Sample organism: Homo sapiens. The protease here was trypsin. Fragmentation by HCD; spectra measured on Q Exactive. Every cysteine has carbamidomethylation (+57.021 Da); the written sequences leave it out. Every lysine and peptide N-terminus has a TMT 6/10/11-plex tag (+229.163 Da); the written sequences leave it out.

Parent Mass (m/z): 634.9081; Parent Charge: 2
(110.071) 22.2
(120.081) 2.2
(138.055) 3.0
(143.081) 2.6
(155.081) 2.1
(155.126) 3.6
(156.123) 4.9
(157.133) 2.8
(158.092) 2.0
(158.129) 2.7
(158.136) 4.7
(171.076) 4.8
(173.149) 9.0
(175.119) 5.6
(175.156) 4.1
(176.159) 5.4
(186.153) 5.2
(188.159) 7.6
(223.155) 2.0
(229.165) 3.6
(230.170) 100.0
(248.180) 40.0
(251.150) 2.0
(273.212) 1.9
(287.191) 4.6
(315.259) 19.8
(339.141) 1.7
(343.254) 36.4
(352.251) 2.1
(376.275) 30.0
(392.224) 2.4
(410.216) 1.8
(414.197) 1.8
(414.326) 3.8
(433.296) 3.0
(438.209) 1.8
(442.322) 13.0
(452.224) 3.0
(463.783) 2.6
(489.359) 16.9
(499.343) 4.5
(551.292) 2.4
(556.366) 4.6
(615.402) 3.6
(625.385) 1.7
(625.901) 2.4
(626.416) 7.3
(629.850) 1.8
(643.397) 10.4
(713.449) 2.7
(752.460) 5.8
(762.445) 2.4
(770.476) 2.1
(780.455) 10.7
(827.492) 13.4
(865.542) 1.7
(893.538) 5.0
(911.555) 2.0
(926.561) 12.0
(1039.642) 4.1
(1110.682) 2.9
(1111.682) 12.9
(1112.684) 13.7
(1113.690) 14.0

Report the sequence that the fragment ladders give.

A precursor at m/z 634.9081 with charge 2+ means a neutral mass of 1267.802 Da.

Here is the y series, read from the C-terminus and starting from water plus a proton (19.018):
y1 376.275: +357.257 = K(+229.16)
y2 489.359: +113.084 = L/I
y3 626.416: +137.057 = H
y4 713.449: +87.033 = S
y5 770.476: +57.027 = G
y6 827.492: +57.016 = G
y7 926.561: +99.069 = V
The gap from the last y ion to the whole peptide (MH+) is 342.25, which corresponds to L/I with the terminal +229.16

b-ion ladder, read starting at the N-terminus, from a single proton (1.007):
b1 343.254: +342.247 = L/I with the terminal +229.16
b2 442.322: +99.068 = V
b3 499.343: +57.021 = G
b4 556.366: +57.023 = G
b5 643.397: +87.031 = S
b6 780.455: +137.058 = H
b7 893.538: +113.083 = L/I
End of the b ladder to MH+ - H2O: 357.26 = K(+229.16)

The peptide matched here is LVGGSHLK; its mass is calculated as 1267.802 Da. Telling L from I takes more than these masses.

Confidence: confident, 99%
Fragment ions: {"Imm-H": 110.071, "internal HL-CO": 223.155, "intact tag": 230.170, "internal HL": 251.150, "a1": 315.259, "internal GGSH": 339.141, "b1": 343.254, "y1": 376.275, "a2": 414.326, "b2": 442.322, "y7 2+": 463.783, "y2": 489.359, "b3": 499.343, "b4": 556.366, "a5": 615.402, "b5-H2O": 625.385, "p-H2O 2+": 625.901, "y3": 626.416, "b5": 643.397, "y4": 713.449, "y5-H2O": 752.460, "b6-H2O": 762.445, "y5": 770.476, "b6": 780.455, "y6": 827.492, "a7": 865.542, "b7": 893.538, "y7": 926.561}